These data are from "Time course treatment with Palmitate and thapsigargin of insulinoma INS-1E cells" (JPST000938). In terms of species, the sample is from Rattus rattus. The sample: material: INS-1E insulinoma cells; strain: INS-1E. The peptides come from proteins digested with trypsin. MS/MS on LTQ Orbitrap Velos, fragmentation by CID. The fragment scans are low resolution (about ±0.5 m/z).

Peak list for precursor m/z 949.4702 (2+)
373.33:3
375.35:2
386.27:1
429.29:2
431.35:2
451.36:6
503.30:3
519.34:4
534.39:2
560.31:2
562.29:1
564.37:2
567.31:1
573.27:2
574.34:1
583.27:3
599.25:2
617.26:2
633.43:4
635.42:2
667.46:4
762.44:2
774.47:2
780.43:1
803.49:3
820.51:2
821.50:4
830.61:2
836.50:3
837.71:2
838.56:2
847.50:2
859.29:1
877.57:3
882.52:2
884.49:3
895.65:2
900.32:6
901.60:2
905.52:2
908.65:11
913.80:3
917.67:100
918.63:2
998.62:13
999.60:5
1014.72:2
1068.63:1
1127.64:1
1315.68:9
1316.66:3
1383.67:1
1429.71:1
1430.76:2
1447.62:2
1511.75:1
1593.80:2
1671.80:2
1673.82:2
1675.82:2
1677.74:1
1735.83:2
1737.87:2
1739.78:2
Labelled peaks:
451.36  y1
667.46  y3
830.61  y4
998.62  y6
1315.68  y9
583.27  b2
900.32  b5
1447.62  b10
884.49  y5-NH3
882.52  b5-H2O
999.60  y6 M+1
1316.66  y9 M+1
Proposed sequence: [+304.2054]-M[+31.9898]DSTEPAYSEK[+304.2054] [0.90]
PTMs: an iTRAQ 8-plex tag on the N-terminus, dioxidation on M1 and an iTRAQ 8-plex tag on K11 | Molecular formula: C66[13C]14H128N18[15N]2O30S | Calculated monoisotopic mass: 1896.9236 Da | Error: +1.2 ppm | Intensity explained: 22% | Measured neutral mass: 1896.926 Da